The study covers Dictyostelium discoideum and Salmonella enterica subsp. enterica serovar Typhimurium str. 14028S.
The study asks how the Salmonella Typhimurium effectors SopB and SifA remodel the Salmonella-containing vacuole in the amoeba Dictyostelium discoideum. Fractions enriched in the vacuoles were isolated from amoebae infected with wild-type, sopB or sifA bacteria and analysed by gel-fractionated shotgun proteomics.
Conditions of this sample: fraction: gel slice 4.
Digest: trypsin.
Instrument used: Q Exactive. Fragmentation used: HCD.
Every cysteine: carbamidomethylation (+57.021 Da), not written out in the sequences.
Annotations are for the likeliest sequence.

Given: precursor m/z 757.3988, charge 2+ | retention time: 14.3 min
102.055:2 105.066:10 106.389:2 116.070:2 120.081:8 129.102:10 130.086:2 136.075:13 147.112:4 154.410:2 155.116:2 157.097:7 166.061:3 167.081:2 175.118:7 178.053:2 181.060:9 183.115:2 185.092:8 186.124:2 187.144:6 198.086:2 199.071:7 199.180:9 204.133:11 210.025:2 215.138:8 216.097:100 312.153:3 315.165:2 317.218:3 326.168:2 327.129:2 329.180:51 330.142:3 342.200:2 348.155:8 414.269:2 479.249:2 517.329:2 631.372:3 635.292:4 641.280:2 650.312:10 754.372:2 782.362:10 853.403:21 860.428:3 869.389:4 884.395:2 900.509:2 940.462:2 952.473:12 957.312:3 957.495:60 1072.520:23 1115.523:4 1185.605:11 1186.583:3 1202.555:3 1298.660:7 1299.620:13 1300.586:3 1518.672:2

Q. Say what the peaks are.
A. 147.112 y1 +K | 204.133 y2 +G | 317.218 y3 +L | 517.329 y5 +SL | 631.372 y6 +N | 957.495 y9 +PND | 479.249 y9^2 | 1072.520 y10 +D | 1185.605 y11 +I | 216.097 b2 +SQ | 329.180 b3 +L | 129.102 y1-18 | 130.086 y1-17 | 186.124 y2-18 | 940.462 y9-17 | 198.086 b2-18 | 199.071 b2-17 | 312.153 b3-17 | 315.165 int NSL | 326.168 int IDP | 327.129 int DPN | 342.200 int LID | 641.280 int PNDNSL

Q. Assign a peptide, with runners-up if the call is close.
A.
* SQLIDPNDNSLLGK [0.99]
Likely also present: ITPSYVAFTETER (2+, m/z 757.38): 175.118 y1 | 215.138 b2 | 635.292 y5 | 782.362 y6 | 853.403 y7 | 952.473 y8 | 1115.523 y9 | 1202.555 y10 | 1299.620 y11